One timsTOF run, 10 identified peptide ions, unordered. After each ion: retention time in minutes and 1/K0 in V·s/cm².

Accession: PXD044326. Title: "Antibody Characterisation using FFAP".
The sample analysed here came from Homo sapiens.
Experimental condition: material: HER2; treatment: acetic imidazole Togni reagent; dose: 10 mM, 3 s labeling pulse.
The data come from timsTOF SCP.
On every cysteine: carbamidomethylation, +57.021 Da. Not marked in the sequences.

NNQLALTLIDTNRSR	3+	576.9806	33.8	0.870
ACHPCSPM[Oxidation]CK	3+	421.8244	7.7	0.732
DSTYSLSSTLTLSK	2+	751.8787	33.4	1.020
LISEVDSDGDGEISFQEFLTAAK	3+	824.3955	44.4	1.017
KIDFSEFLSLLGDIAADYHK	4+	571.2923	52.7	0.861
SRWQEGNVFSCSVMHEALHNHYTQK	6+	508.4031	32.2	0.804
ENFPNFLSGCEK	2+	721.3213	35.7	0.992
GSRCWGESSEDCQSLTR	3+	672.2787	22.2	0.848
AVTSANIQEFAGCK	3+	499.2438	29.3	0.785
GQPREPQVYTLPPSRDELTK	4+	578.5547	29.0	0.872